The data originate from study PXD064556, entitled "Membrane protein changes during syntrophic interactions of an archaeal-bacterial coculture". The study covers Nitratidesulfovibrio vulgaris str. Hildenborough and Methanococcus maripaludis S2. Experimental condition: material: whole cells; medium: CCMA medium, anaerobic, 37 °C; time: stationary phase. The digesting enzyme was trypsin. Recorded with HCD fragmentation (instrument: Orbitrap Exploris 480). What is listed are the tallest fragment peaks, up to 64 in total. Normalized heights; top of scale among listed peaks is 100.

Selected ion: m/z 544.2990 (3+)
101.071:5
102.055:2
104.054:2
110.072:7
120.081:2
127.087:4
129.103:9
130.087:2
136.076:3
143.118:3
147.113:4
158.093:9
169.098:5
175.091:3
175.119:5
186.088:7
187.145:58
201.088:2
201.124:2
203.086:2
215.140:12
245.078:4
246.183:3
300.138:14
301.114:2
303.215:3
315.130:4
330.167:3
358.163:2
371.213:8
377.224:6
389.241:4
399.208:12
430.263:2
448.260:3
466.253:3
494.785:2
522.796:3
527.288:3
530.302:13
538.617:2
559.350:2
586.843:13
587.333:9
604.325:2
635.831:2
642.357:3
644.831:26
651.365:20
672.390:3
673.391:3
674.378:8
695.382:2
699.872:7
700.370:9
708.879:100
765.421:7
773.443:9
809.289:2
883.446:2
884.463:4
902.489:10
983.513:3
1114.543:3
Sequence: TLDEIAEVSRVDRK
How sure: almost certain, 99%
Other possibilities: none in contention
Cleavages seen: 9 of 13 | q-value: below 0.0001 | From protein: Transcription initiation factor IIB (tfb, Q6M176) | Location: 213-226 | Organism: Methanococcus maripaludis | Measured neutral mass: 1629.875 Da
Interpreted peaks:
  147.113 y1
  303.215 y2
  430.263 y7^2
  494.785 y8^2
  530.302 y9^2
  586.843 y10^2
  651.365 y11^2
  708.879 y12^2
  765.421 y13^2
  215.140 b2
  330.167 b3
  129.103 y1-H2O
  130.087 y1-NH3
  642.357 y11-H2O^2
  699.872 y12-H2O^2
  700.370 y12-NH3^2
  187.145 a2
  201.088 int. AE
  245.078 int. DE
  358.163 int. LDE
  102.055 immonium E
Likely interfering peptide: NAEVDAVLEK (2+, m/z 544.29): b2 186.088, b3 315.130, y3 389.241, y5 559.350, y6 674.378, y7 773.443, y8 902.489